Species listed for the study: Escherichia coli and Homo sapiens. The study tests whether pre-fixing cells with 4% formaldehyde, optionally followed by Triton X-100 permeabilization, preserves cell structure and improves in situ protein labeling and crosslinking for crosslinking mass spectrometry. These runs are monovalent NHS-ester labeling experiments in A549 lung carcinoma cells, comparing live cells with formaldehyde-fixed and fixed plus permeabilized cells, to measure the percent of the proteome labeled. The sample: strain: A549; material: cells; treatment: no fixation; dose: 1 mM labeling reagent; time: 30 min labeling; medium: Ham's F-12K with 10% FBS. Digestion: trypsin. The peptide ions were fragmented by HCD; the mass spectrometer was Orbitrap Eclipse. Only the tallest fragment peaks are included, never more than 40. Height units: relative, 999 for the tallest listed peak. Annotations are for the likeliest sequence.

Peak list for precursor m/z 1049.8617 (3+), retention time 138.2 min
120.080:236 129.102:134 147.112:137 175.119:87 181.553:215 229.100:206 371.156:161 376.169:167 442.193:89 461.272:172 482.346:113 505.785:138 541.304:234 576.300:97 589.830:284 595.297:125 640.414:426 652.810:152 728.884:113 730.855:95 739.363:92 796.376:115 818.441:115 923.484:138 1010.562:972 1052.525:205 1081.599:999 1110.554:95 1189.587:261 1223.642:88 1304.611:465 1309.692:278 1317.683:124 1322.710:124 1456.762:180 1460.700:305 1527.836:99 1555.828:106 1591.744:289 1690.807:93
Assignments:
1081.60,b11
1010.56,b10
640.41,b6
589.83,b12++
1309.69,b13
120.08,b2-NH3++
541.30,b11++
229.10,internal PM
1456.76,b14
461.27,y4
376.17,internal PMF
371.16,internal PSAD
505.79,b10++
147.11,y1
129.10,y1-H2O
728.88,b14++
482.35,b4
1555.83,b15
1527.84,a15
576.30,y5
739.36,y6
442.19,internal PSADA
Best match: RVIISAPSADAPMFVMGVNHEK[+58.0055]YDNSLK
Confidence in the match: 35%
Measured neutral mass: 3146.563 Da